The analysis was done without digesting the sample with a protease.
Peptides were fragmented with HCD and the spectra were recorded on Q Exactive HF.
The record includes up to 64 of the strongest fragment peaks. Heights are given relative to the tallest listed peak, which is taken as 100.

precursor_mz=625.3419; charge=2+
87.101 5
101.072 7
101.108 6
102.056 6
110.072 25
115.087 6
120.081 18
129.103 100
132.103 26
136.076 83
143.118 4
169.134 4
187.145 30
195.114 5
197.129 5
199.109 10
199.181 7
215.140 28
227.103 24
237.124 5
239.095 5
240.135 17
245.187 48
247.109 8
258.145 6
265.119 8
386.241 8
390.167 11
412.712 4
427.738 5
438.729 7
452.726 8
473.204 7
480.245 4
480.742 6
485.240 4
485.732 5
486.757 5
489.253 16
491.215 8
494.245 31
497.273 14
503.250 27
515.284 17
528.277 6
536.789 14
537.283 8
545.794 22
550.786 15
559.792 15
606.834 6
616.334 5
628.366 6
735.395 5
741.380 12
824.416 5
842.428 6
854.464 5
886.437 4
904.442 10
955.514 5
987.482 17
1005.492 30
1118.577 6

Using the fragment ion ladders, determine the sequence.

The precursor m/z of 625.3419 at charge 2+ translates to a neutral mass of 1248.669 Da.

y series, C-terminal end first, starting from the mass of water plus a proton (19.018):
y1 132.103: +113.085 = L/I
y2 245.187: +113.084 = L/I
y? 735.395: +490.208 = a gap of unknown composition
Interval from the last y ion to the full peptide (MH+): 514.28 = a gap of unknown composition

The b series is read from the N-terminus and starts from a proton (1.007):
b2 258.145: +257.138 = a gap that may be E + K, or R + T (this step gives no order)
b3 386.241: +128.096 = K
b4 515.284: +129.043 = E
b6 741.380: +226.096 = a gap that may be E + P (this step gives no order)
b7 904.442: +163.062 = Y
b8 1005.492: +101.050 = T
b9 1118.577: +113.085 = L/I
The gap from the last b ion to the whole peptide (MH+, less water) is 113.09, which corresponds to L/I

These steps get as far as <257.138>KE<226.096>YTLL, leaving the gaps open. Read L as L or I.

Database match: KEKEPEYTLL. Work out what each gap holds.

KE weighs 257.138, for the gap of 257.138.
PE weighs 226.095, for the gap of 226.096.
Calculated mass 1248.660 Da; observed 1248.669 Da.

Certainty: 99%
Assignments: 101.108 = a1, 102.056 = imm. E, 132.103 = y1, 136.076 = imm. Y, 187.145 = TL-CO internal, 197.129 = TL-H2O internal, 199.109 = EP-CO internal, 215.140 = TL internal, 227.103 = EP internal, 237.124 = YT-CO internal, 240.135 = b2-H2O, 245.187 = y2, 247.109 = YT-H2O internal, 258.145 = b2, 265.119 = YT internal, 386.241 = b3, 390.167 = PEY internal, 452.726 = b7++, 491.215 = PEYT internal, 494.245 = b8-H2O++, 497.273 = b4-H2O, 503.250 = b8++, 515.284 = b4, 550.786 = b9-H2O++, 559.792 = b9++, 616.334 = precursor-H2O++, 735.395 = y6, 741.380 = b6, 886.437 = b7-H2O, 904.442 = b7, 987.482 = b8-H2O, 1005.492 = b8, 1118.577 = b9